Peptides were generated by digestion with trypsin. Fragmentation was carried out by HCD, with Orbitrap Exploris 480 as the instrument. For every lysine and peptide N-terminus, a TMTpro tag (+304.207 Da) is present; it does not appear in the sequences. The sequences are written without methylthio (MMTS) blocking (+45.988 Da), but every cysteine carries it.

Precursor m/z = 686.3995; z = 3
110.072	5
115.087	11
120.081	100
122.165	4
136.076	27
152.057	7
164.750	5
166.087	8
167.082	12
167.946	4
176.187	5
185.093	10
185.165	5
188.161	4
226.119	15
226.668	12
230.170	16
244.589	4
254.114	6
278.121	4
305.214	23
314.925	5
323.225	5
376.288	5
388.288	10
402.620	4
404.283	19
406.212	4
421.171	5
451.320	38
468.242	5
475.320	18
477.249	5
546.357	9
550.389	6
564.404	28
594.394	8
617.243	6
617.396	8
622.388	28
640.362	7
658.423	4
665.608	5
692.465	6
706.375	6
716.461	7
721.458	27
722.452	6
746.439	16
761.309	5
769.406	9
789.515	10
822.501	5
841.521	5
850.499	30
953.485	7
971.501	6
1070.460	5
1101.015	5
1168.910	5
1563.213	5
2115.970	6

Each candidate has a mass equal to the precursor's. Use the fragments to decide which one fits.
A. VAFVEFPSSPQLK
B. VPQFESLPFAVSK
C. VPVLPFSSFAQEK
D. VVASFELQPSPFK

Best fit: A
Matched b and y ions per candidate: 9 for A, 2 for B, 2 for C and 2 for D.

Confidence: firm
Annotated peaks: y1 (451.32) | y2 (564.40) | y3 (692.47) | y4 (789.52) | b1 (404.28) | b2 (475.32) | b3 (622.39) | b4 (721.46) | b5 (850.50) | a1 (376.29) | a3 (594.39) | a5 (822.50) | int(PS-H2O) (167.08) | int(PS) (185.09) | int(PQ) (226.12) | immonium F (120.08) | tag ion (305.21)